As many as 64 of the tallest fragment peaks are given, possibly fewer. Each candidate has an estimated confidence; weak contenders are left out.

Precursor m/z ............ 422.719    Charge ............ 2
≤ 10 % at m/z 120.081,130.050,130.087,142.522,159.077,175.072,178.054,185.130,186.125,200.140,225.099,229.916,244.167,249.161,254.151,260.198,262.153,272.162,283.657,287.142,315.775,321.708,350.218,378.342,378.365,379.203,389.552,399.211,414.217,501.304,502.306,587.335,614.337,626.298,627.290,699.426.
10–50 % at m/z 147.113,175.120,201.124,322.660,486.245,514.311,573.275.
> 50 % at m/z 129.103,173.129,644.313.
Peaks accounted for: 175.120 -> y1, 262.153 -> y2, 399.211 -> y3, 486.245 -> y4, 573.275 -> y5, 287.142 -> y5 2+, 644.313 -> y6, 322.660 -> y6 2+, 379.203 -> y7 2+, 201.124 -> b2, 272.162 -> b3, 626.298 -> y6-H2O, 627.290 -> y6-NH3, 254.151 -> b3-H2O, 173.129 -> a2, 244.167 -> a3, 159.077 -> AS internal, 175.072 -> SS internal, 185.130 -> LA internal, 225.099 -> SH internal
Call: SLASSHSR [99%]
Matched intensity: 61% | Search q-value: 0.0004 | Source protein: NK-tumor recognition protein (NKTR, P30414) | Protein positions: 711-718 | Taxon: Homo sapiens

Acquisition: Material from Homo sapiens was analysed. Conditions of this sample: strain: A375 melanoma cell line; material: cells; extract: streptavidin enrichment of biotinylated proteins. Protease used: trypsin. MS instrument: Q Exactive | fragmentation: HCD.